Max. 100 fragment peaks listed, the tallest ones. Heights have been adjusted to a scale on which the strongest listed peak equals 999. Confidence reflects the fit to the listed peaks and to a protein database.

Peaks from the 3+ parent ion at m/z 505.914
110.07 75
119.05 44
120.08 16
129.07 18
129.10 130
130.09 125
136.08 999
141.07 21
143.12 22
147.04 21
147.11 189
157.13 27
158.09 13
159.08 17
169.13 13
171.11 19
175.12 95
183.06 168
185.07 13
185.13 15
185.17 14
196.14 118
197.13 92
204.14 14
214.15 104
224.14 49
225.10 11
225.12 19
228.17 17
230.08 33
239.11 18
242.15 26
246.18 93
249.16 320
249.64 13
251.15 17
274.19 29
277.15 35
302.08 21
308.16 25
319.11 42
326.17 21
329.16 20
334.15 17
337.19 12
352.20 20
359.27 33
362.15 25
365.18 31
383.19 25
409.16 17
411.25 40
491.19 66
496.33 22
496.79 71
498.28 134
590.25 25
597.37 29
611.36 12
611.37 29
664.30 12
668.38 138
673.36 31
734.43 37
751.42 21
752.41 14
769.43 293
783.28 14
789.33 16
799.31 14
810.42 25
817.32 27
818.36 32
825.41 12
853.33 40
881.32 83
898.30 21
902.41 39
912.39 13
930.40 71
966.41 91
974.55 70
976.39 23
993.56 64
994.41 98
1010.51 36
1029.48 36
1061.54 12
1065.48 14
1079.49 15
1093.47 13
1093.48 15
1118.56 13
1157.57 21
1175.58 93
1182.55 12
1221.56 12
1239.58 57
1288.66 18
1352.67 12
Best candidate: YLGGDM(ox)EHTHLVK, probability 99%
PTMs: oxidation on M6 | Molecular formula: C66H102N18O21S | Intensity explained: 44% | Bonds covered: 10 of 12 | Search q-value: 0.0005 | Neutral mass: 1514.720 Da
Fragment assignments:
147.11	y1
246.18	y2
359.27	y3
496.33	y4
597.37	y5
734.43	y6
1010.51	y8
1182.55	y10
1239.58	y11
1352.67	y12
277.15	b2
129.10	y1-18
130.09	y1-17
228.17	y2-18
1061.54	y9-64
1118.56	y10-64
1175.58	y11-64
1221.56	y11-18
1288.66	y12-64
1093.47	b10-64
249.16	a2
230.08	int(GGD)
352.20	int(THL)
110.07	immonium H
136.08	immonium Y

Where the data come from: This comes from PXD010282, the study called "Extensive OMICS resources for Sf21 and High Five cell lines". Organisms in this study: Spodoptera frugiperda and Trichoplusia ni. Recorded for this sample: strain: Sf21; material: cells; extract: tryptic peptides, high pH reversed-phase prefractionated; method: MaxQuant Andromeda peak list, HCD FTMS. The digestion used trypsin. Processing: isotope clusters collapsed and converted to charge 1; other peaks left as measured.